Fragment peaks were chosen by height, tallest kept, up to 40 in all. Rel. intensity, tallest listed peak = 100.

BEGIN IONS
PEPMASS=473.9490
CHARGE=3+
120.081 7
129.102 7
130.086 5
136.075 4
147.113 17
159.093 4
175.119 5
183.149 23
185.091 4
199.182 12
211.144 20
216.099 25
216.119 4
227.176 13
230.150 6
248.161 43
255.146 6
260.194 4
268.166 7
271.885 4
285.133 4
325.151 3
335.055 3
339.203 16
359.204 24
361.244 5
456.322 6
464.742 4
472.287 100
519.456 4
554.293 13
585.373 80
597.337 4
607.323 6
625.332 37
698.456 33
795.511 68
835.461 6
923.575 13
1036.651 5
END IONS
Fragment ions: 175.119 = y1 +R; 359.204 = y3 +SP; 472.287 = y4 +L; 585.373 = y5 +I; 698.456 = y6 +L; 795.511 = y7 +P; 923.575 = y9 +GA; 1036.651 = y10 +L; 216.099 = b2 +SQ; 554.293 = b6; 625.332 = b7 +A; 835.461 = b9 +PL; 255.146 = y2-NH3; 607.323 = b7-H2O; 597.337 = a7; 183.149 = internal PL-CO; 185.091 = internal SP; 199.182 = internal LI-CO; 211.144 = internal PL; 227.176 = internal LI; 268.166 = internal PLG; 339.203 = internal APLG
Likeliest peptide: SQAPLGAPLILSPR
P(correct): 99%
Mods: none; Error: +0.4 ppm; Intensity explained: 80%; Cleavages seen: 10 of 13; Organism: Trichoplusia ni; Observed mass: 1418.825 Da

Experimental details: Species in the dataset: Spodoptera frugiperda and Trichoplusia ni. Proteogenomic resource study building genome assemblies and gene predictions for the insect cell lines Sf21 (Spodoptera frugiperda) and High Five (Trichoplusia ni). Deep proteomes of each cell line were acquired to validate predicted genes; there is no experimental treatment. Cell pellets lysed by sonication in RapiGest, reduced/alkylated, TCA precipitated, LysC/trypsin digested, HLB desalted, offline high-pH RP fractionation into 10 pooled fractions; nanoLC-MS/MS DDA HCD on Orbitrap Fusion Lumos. Experimental condition: strain: High Five; material: cells; extract: tryptic peptides, high pH reversed-phase prefractionated; method: MaxQuant Andromeda peak list, HCD FTMS. Proteins were cut into peptides with trypsin. The software merged each recognised isotope cluster into one peak at charge 1.